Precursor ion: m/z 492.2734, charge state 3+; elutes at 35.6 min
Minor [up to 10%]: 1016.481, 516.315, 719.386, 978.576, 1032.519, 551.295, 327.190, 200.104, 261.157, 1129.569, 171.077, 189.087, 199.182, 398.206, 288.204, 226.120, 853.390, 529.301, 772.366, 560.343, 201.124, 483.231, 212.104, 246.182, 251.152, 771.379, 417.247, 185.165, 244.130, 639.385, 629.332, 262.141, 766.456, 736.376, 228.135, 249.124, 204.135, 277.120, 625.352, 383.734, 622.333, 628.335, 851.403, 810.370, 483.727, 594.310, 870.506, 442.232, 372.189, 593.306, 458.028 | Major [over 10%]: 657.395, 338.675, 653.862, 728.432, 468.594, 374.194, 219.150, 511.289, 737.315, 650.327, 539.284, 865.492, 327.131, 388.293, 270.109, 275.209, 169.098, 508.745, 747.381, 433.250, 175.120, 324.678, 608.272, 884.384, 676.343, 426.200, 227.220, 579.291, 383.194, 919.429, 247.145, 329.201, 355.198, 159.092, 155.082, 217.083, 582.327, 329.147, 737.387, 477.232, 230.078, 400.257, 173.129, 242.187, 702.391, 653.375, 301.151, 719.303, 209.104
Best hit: APGGDVLHAPGDLKK (0.99)
Calculated monoisotopic mass: 1473.7940 Da
Bonds covered: 10 of 14
Protein: Propionate--CoA ligase (acss2, F1QAA7)
Location: 6-20
Taxon: Danio rerio
Neutral mass: 1473.798 Da
Residues the ladder does not order: G4-V6, G11-D12
Peak assignments: b2+ = 169.10, internal-PGG = 212.10, b3+ = 226.12, internal-GGD = 230.08, internal-PGD = 270.11, y2+ = 275.21, internal-PGGD = 327.13, internal-GGDV = 329.15, y6++ = 329.20, b8++ = 374.19, internal-PGDL = 383.19, y3+ = 388.29, internal-PGGDV = 426.20, y8++ = 433.25, y14+++ = 468.59, internal-PGDLK = 511.29, internal-PGGDVL = 539.28, y5+ = 560.34, y12++ = 625.35, y6-H2O+ = 639.39, y13++ = 653.86, y6+ = 657.40, y14++ = 702.39, a8+ = 719.39, y7+ = 728.43, b8+ = 747.38, y8+ = 865.49, y9+ = 978.58

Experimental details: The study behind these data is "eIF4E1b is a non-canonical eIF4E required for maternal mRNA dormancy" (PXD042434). The specimen is from Danio rerio. Enzyme used for proteolysis: trypsin. The technique used to fragment the peptides was HCD.